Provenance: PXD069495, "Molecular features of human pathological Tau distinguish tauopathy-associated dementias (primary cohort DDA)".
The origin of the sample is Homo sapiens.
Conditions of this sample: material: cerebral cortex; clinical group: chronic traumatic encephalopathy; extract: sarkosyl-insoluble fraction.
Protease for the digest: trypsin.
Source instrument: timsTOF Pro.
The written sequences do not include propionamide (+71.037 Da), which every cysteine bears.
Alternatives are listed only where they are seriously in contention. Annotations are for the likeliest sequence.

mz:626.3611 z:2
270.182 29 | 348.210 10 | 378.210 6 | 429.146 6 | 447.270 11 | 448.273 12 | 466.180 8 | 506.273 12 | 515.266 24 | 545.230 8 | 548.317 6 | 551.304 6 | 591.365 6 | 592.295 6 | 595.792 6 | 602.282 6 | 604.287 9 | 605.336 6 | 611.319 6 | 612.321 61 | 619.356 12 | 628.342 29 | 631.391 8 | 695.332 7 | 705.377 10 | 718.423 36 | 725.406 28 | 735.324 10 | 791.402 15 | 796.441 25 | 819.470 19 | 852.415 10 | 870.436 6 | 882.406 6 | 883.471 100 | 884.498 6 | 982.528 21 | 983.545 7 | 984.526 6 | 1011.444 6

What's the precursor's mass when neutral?
The neutral mass is 1250.708 Da, from (m/z − 1.00728) × 2.

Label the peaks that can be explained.
378.210 -> y3, 515.266 -> y4, 612.321 -> y5, 725.406 -> y6, 796.441 -> y7, 883.471 -> y8, 548.317 -> y10(2+), 270.182 -> b3, 819.470 -> y8-CH4SO, 447.270 -> internal PHLV

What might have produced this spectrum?
VGLVSALPHLVM(ox) 0.98